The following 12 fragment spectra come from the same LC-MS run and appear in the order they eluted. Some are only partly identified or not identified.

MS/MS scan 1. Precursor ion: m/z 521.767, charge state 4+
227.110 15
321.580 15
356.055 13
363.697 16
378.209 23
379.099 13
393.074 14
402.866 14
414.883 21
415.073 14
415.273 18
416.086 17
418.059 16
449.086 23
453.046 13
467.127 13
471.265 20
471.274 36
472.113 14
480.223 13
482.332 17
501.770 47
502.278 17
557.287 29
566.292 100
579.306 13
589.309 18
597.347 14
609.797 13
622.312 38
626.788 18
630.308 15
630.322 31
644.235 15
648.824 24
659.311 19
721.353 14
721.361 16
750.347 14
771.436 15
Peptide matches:
#1 VRSAGPGEAQETEELARRQ - tentative
Precursor neutral mass: 2083.039 Da
Fragment assignments:
y8^2: 501.770
y9^2: 566.292
y10^2: 630.322
b5: 471.265
y6-NH3^2: 378.209
y9-H2O^2: 557.287
y12-H2O^2: 721.353
y13-NH3^2: 750.347

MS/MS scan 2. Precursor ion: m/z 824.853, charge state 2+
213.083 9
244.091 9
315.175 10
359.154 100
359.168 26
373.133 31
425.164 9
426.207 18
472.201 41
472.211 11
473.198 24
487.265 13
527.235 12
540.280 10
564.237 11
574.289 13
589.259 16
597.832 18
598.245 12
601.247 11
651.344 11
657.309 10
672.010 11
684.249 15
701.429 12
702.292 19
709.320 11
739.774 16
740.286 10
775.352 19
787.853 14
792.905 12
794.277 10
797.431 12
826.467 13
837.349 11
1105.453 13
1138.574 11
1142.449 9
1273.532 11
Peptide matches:
#1 (+42.01)-SNEVETSTTNGQPDQ - confident
Precursor neutral mass: 1647.691 Da
Order not fixed by the main ion series: S1-N2, S7-N10, G11-Q12, P13-Q15
Fragment assignments:
y3: 359.154
b2: 244.091
b3: 373.133
b4: 472.201
b5: 601.247
b6: 702.292
b10: 1105.453

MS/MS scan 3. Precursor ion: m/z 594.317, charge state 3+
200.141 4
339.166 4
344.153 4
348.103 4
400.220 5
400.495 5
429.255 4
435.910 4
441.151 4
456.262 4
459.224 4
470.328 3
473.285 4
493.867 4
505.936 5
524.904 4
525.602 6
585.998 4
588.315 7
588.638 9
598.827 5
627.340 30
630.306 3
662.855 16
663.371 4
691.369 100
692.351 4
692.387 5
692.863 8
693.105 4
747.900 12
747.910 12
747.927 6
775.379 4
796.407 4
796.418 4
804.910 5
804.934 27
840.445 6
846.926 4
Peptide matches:
#1 TANLGAGAAQPLRDRAQA - fairly confident
Precursor neutral mass: 1779.929 Da
Order not fixed by the main ion series: A8-A18
Fragment assignments:
y11^2: 598.827
y12^2: 627.340
y13^2: 662.855
y14^2: 691.369
y15^2: 747.910
y16^2: 804.934
y17^2: 840.445
b4: 400.220
y16-NH3^2: 796.418
precursor-H2O^3: 588.315
precursor-NH3^3: 588.638

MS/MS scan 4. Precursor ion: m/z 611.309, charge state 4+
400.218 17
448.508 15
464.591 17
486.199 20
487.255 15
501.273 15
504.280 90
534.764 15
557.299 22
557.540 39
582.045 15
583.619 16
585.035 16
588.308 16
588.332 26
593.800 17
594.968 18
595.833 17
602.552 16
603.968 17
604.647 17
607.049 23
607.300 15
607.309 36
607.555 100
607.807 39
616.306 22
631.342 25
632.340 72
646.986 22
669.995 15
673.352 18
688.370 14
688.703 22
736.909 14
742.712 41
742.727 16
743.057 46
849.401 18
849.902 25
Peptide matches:
#1 TDYGKDLMEKAKTSEIQSQAKA - fairly confident
Precursor neutral mass: 2441.207 Da
Order not fixed by the main ion series: T1-D2, G4-D6, L7-K10, K12-E15, S18-A22
Fragment assignments:
y5: 504.280
y6: 632.340
y11^2: 595.833
y12^2: 631.342
y16^3: 588.308
y19^3: 688.370
y20^3: 742.712
b15^2: 849.401
b17^3: 646.986
y4-NH3: 400.218
y5-NH3: 487.255
precursor-NH3^4: 607.049
precursor-NH3^4 M+1: 607.300
y19^3 M+1: 688.703
b15^2 M+1: 849.902

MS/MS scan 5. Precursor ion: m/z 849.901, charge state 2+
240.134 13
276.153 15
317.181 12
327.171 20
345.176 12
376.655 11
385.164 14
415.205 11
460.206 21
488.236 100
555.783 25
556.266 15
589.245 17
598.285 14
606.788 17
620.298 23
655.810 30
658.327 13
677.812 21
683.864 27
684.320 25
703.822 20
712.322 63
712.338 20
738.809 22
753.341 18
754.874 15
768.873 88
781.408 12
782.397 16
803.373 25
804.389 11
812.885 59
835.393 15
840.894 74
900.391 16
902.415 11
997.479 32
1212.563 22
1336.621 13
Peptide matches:
#1 SGSLDELSERHPDLSG - confident
Precursor neutral mass: 1697.787 Da
Order not fixed by the main ion series: S1-L4, S8-E9, R10-H11, P12-D13, S15-G16
Fragment assignments:
y3: 276.153
y5: 488.236
y7: 781.408
y9: 997.479
y10^2: 555.783
y11^2: 620.298
y12^2: 677.812
b4: 345.176
b5: 460.206
b6: 589.245
b13^2: 712.322
b14^2: 768.873
y12-H2O: 1336.621
b4-H2O: 327.171
b7-H2O: 684.320
b9-H2O: 900.391
b13-NH3^2: 703.822
b15-H2O^2: 803.373
a4: 317.181
precursor-H2O^2: 840.894

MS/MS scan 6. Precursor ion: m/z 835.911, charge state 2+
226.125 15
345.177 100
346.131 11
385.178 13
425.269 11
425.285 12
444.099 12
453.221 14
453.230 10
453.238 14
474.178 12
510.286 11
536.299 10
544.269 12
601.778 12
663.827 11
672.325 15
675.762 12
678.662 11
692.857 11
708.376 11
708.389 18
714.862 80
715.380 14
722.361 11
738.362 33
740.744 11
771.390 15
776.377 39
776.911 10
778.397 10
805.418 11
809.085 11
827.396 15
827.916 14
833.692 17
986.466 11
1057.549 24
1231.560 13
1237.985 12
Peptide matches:
#1 (+42.01)-AEPLLTEHQHQPQT - fairly confident
Precursor neutral mass: 1669.807 Da
Order not fixed by the main ion series: A1-E2, P3-L4, L5-H8, Q9-Q11, P12-Q13
Fragment assignments:
y3: 345.177
y6: 738.362
y12^2: 714.862
b4: 453.238
b11^2: 663.827
b13^2: 776.377
b7-H2O: 778.397
precursor-NH3^2: 827.396

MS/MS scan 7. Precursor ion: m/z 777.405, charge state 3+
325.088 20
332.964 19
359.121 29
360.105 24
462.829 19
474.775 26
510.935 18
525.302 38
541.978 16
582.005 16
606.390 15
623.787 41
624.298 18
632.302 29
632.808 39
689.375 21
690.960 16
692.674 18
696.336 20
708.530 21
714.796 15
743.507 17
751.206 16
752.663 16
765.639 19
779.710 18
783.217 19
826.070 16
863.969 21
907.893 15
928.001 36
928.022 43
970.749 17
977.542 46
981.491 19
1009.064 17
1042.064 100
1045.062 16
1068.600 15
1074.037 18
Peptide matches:
#1 LAVGAKPLESTPPTHLNQVEND - tentative
Precursor neutral mass: 2329.193 Da
Fragment assignments:
y11^2: 632.302
b18^2: 928.001
b19^2: 977.542
b20^2: 1042.064
y3-H2O: 359.121
y3-NH3: 360.105
y11-NH3^2: 623.787
b10-H2O^2: 474.775
b11-H2O^2: 525.302
y11^2 M+1: 632.808

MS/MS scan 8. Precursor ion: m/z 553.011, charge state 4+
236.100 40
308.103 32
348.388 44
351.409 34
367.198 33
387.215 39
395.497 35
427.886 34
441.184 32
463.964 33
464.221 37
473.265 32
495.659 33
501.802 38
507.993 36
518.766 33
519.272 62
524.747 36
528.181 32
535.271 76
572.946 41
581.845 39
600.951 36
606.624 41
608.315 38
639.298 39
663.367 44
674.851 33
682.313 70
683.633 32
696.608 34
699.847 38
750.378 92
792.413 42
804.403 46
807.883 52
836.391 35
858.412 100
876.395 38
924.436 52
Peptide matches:
#1 FQSMTDYGKDLMEKAKTSE - fairly confident
Precursor neutral mass: 2208.015 Da
Order not fixed by the main ion series: F1-M4, Y7-D10, L11-M12, A15-E19
Fragment assignments:
y5: 535.271
y6: 663.367
y7: 792.413
y9^2: 518.766
y13^2: 750.378
y14^2: 807.883
y15^2: 858.412

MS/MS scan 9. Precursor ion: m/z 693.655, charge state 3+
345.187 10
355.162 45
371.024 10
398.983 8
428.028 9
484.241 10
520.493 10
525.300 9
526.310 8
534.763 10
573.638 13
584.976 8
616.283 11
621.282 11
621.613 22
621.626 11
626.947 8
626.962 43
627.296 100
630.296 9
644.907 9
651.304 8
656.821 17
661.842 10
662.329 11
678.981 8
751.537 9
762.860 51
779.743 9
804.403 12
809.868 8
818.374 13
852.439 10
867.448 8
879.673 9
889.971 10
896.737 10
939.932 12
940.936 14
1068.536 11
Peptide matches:
#1 EAPQEPDPFTYDYHTLR - confident
Precursor neutral mass: 2077.943 Da
Order not fixed by the main ion series: E1-A2, P3-E5, P6-D7, P8-F9, H14-R17
Fragment assignments:
y4: 526.310
y5^2: 345.187
y6: 804.403
y7^2: 484.241
y8^2: 534.763
y10^2: 656.821
y12^2: 762.860
y15^2: 939.932
y15^3: 626.962
y13-H2O^2: 818.374
internal PQE: 355.162

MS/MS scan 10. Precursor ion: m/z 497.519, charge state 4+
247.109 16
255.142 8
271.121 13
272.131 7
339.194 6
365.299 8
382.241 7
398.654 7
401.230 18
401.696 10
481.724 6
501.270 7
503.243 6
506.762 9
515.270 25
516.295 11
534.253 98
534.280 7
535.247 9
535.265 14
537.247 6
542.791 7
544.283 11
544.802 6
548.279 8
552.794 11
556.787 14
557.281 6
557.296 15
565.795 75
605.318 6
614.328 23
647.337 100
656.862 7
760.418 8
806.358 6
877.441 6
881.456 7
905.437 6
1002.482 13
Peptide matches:
#1 KPVSQMRMATPLLMRPM - fairly confident
Precursor neutral mass: 1986.047 Da
Order not fixed by the main ion series: K1-P2, V3-A9, M14-R15, P16-M17
Fragment assignments:
y2: 247.109
y4: 534.253
y5: 647.337
y6: 760.418
y15^2: 881.456
b9^2: 515.270
b10^2: 565.795
b11^2: 614.328
b9-NH3^2: 506.762
b10-H2O^2: 556.787
b10-NH3^2: 557.281
b11-H2O^2: 605.318
internal LMR: 401.230
internal SQMR: 503.243

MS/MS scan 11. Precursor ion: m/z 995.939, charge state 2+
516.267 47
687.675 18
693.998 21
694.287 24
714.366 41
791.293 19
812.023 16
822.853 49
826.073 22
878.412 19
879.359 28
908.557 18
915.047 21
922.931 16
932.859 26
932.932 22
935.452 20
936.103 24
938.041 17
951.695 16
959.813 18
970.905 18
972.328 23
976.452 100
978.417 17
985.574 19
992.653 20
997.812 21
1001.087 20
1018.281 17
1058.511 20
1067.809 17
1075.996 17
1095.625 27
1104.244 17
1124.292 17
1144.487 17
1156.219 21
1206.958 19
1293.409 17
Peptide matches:
#1 TGFWDSNPEDQPTPAIES - tentative
Precursor neutral mass: 1989.863 Da
Fragment assignments:
y5: 516.267
y7: 714.366
b6: 694.287
b7-NH3: 791.293

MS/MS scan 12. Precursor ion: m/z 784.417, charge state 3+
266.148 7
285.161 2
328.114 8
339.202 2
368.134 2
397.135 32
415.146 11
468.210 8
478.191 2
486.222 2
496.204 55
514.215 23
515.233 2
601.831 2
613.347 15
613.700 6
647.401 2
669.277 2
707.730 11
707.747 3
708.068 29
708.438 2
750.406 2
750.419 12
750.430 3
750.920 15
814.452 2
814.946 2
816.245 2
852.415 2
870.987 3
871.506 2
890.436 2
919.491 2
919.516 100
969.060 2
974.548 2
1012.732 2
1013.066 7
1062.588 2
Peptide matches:
#1 DDPSVPLQPVTPLQLFEGRRS - fairly confident
Precursor neutral mass: 2350.229 Da
Order not fixed by the main ion series: P9-T11, P12-S21
Fragment assignments:
y10^2: 601.831
y13^2: 750.419
y14^2: 814.452
y15^2: 870.987
y16^2: 919.516
y17^2: 969.060
y19^3: 707.730
b3: 328.114
b4: 415.146
b5: 514.215
b8: 852.415
b4-H2O: 397.135
b5-H2O: 496.204
a5: 486.222
internal PLQ: 339.202
y13^2 M+1: 750.920
y14^2 M+1: 814.946

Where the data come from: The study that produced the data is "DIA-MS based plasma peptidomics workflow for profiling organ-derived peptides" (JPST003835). In terms of species, the sample is from Mus musculus. Protease treatment was omitted before the peptides were measured. Acquired on timsTOF HT.